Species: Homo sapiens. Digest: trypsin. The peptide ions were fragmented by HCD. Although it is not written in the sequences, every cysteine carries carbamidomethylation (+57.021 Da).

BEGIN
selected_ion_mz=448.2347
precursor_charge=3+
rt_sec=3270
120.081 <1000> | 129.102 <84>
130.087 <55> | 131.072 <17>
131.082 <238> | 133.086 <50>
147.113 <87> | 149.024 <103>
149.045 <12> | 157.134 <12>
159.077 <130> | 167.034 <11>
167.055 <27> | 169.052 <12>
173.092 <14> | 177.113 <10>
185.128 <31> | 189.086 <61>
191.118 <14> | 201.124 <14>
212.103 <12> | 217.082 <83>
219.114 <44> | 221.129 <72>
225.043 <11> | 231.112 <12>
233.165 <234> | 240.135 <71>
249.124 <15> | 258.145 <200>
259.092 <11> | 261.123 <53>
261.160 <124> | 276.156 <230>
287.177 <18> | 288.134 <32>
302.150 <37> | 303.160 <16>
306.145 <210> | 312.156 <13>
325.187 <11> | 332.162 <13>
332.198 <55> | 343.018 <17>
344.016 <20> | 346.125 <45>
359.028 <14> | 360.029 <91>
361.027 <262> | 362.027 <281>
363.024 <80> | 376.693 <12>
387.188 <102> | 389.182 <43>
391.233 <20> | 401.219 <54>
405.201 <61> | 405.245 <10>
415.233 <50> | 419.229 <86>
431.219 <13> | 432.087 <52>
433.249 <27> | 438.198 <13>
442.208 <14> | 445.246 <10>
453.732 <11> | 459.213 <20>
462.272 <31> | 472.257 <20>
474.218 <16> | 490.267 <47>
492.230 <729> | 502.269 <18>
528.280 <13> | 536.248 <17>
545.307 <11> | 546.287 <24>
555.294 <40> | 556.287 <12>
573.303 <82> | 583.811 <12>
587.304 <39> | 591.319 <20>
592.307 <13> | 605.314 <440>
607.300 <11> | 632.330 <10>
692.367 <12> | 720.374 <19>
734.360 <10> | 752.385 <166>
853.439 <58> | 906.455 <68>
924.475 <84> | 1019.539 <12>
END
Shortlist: {"SAFLATFLSEEK": 0.99}
Mods: none | Elemental formula: C62H95N13O20 | Calculated mass: 1341.6816 Da | Error: +0.5 ppm | From protein: Heat shock transcription factor, Y-linked (HSFY1, Q96LI6) | Residues: 153-164 | Measured neutral mass: 1341.682 Da
Identified fragments:
- imm F, 120.081
- y1-H2O, 129.102
- y1-NH3, 130.087
- a2, 131.082
- y1, 147.113
- int LA-CO, 157.134
- b2, 159.077
- int AT, 173.092
- int LA, 185.128
- int SE-CO, 189.086
- int AF-CO, 191.118
- int LS, 201.124
- int SE, 217.082
- int AF, 219.114
- int TF-CO, 221.129
- int TF-H2O, 231.112
- int FL-CO, 233.165
- int TF, 249.124
- y2-H2O, 258.145
- int EE, 259.092
- int FL, 261.160
- y2, 276.156
- b3-H2O, 288.134
- y5^2, 303.160
- b3, 306.145
- int AFL, 332.198
- int SEE, 346.125
- y6^2, 376.693
- y3-H2O, 387.188
- a4, 391.233
- b4-H2O, 401.219
- y3, 405.201
- b4, 419.229
- y8-H2O^2, 453.732
- a5, 462.272
- b5-H2O, 472.257
- y4-H2O, 474.218
- b5, 490.267
- y4, 492.230
- b6-H2O, 573.303
- y10-H2O^2, 583.811
- y5-H2O, 587.304
- b6, 591.319
- y5, 605.314
- b7-H2O, 720.374
- y6, 752.385
- y8-H2O, 906.455
- y8, 924.475
- y9-H2O, 1019.539